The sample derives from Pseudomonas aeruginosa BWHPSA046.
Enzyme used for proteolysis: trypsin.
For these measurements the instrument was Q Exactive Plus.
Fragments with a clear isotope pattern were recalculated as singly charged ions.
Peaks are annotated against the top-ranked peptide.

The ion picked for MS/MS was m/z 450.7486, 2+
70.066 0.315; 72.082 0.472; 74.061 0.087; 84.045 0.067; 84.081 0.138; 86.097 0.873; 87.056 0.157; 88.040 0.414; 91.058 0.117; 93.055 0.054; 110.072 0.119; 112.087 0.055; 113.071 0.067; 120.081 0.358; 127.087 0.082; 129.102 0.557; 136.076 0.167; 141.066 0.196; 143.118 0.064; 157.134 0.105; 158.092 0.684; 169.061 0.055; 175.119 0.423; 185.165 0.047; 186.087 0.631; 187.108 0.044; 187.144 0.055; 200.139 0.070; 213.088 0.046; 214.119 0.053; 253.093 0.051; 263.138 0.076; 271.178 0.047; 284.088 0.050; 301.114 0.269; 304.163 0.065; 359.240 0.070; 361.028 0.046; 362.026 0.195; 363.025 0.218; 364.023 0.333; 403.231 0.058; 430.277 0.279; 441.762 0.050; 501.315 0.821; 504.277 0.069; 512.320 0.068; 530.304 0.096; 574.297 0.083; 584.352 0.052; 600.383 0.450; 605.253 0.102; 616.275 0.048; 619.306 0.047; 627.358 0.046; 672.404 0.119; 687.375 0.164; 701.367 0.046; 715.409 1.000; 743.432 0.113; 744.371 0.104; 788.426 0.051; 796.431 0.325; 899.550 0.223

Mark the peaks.
72.082 [imm. V]; 86.097 [imm. L/I]; 87.056 [a1]; 88.040 [imm. D]; 112.087 [imm. R-NH3]; 158.092 [a2]; 169.061 [b2-NH3]; 175.119 [y1]; 186.087 [b2]; 214.119 [internal AAA]; 271.178 [y2-NH3]; 284.088 [b3-NH3]; 301.114 [b3]; 359.240 [y3]; 430.277 [y4]; 501.315 [y5]; 600.383 [y6]; 715.409 [y7]

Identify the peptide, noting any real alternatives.
NADVAAALR
Confidence: high, 99%